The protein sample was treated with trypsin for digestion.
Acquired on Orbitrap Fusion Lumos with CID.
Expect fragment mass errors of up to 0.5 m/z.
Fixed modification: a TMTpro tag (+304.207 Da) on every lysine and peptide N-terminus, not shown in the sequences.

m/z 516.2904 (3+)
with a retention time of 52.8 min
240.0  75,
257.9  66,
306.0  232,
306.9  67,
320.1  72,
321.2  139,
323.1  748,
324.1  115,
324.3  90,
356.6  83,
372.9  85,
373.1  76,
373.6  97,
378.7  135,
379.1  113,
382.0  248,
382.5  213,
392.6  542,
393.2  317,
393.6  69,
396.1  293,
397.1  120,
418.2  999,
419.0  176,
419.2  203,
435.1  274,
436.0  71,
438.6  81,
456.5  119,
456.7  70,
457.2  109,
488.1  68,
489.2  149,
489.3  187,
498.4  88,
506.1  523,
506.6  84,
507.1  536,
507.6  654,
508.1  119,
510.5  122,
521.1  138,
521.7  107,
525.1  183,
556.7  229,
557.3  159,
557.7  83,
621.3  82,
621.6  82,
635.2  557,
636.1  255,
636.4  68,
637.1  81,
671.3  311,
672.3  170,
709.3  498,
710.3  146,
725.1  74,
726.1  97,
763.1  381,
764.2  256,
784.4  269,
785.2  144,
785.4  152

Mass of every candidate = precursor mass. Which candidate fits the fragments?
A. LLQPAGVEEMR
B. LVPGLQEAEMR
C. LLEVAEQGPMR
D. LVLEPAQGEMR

B. A count of matched b and y ions gives 4 for A, 10 for B, 2 for C and 3 for D.

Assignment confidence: 99%
Ion assignments:
  418.2 b1
  635.2 y5
  392.6 b5++
  506.1 y4
  763.1 y6
  671.3 b4
  435.1 y3
  784.4 b5
  636.1 y5 isotope
  382.0 y6++
  306.0 y2
  672.3 b4 isotope
  521.1 b7++
  510.5 precursor-H2O+++
  621.3 b9++
  438.6 y7++
  373.1 y6-H2O++
  436.0 y3 isotope
  456.7 b6++
  488.1 y4-H2O